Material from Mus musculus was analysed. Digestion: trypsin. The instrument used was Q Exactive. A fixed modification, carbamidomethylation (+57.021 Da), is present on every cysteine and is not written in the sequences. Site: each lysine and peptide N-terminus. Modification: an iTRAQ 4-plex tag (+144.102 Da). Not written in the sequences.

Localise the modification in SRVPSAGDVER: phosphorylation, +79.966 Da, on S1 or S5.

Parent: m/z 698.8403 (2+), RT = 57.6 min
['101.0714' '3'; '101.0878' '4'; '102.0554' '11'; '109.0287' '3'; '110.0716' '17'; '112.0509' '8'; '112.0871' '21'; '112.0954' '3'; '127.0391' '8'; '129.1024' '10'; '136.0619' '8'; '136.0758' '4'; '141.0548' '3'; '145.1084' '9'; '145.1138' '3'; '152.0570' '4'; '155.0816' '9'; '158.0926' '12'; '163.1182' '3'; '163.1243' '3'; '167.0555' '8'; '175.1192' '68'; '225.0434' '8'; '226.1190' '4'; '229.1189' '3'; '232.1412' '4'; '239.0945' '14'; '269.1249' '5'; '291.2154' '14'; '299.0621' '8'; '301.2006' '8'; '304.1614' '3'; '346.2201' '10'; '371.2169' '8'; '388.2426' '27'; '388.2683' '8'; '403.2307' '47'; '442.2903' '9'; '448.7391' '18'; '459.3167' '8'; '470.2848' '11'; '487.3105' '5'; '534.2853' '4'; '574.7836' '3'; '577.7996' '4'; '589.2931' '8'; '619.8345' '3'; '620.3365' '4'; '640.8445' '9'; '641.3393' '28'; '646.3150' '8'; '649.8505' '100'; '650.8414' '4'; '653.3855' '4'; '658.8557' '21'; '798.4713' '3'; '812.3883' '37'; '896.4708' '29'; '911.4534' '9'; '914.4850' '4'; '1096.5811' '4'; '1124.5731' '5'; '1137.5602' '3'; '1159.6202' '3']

The site of modification is S5; the peptide is SRVPS[+79.9663]AGDVER. With the modification on S5 there is a fit to b1 at 232.1412, b2 at 388.2426 and b3 at 487.3105; with it on S1 there is not.

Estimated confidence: very strong, 99%
Peak identities: {"102.06": "imm E", "112.09": "imm R-NH3", "145.11": "tag ion", "158.09": "y1-NH3", "175.12": "y1", "229.12": "internal VE", "232.14": "b1", "304.16": "y2", "371.22": "b2-NH3", "388.24": "b2", "403.23": "y3", "448.74": "b8-H3PO4++", "459.32": "a3", "470.28": "b3-NH3", "487.31": "b3", "534.29": "y10-H3PO4++", "646.32": "y6", "649.85": "precursor-H3PO4++", "653.39": "b5-H3PO4", "812.39": "y8-H3PO4", "896.47": "b8-H3PO4", "911.45": "y9-H3PO4", "1124.57": "b10-H3PO4"}